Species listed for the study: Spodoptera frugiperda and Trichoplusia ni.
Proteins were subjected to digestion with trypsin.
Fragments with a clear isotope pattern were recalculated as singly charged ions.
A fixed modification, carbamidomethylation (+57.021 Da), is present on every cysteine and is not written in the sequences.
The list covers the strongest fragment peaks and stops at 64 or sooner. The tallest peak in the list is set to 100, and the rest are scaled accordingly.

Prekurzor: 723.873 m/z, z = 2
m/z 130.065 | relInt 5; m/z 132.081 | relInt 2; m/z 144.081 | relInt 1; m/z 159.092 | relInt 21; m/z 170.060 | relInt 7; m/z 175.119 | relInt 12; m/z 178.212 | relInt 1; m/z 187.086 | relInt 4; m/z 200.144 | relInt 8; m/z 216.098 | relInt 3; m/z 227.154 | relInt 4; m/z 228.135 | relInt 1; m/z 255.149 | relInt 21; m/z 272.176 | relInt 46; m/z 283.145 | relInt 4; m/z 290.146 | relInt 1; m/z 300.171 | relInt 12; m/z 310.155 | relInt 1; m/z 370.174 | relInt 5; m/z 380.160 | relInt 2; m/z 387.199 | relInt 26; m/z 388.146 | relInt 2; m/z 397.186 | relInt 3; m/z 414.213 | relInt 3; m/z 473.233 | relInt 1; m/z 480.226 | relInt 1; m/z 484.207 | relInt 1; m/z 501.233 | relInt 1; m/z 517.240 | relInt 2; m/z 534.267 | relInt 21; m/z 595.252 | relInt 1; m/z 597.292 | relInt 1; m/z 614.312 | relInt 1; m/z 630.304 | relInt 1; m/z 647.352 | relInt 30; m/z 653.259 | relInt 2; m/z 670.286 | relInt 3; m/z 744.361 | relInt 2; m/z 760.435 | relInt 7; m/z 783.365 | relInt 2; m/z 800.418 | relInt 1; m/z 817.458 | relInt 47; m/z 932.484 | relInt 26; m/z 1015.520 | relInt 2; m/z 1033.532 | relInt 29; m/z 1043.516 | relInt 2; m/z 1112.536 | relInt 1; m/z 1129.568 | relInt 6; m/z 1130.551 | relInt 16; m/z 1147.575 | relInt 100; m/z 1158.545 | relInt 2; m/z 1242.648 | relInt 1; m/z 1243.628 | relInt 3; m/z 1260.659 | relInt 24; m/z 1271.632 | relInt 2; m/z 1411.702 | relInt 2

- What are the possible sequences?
  WLNTN(deam)GILFPDR (confidence 0.99)

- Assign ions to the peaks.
  175.119 -> y1, 290.146 -> y2, 387.199 -> y3, 534.267 -> y4, 647.352 -> y5, 760.435 -> y6, 817.458 -> y7, 932.484 -> y8, 1033.532 -> y9, 1147.575 -> y10, 1260.659 -> y11, 300.171 -> b2, 414.213 -> b3, 370.174 -> y3-NH3, 517.240 -> y4-NH3, 1015.520 -> y9-H2O, 1129.568 -> y10-H2O, 1130.551 -> y10-NH3, 1242.648 -> y11-H2O, 1243.628 -> y11-NH3, 397.186 -> b3-NH3, 670.286 -> b6-NH3, 783.365 -> b7-NH3, 1043.516 -> b9-NH3, 272.176 -> a2, 216.098 -> internal NT, 228.135 -> internal LN, 388.146 -> internal NTN(deam)G, 159.092 -> imm W

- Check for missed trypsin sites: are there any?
  No, none.

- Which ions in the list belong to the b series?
  b2 and b3.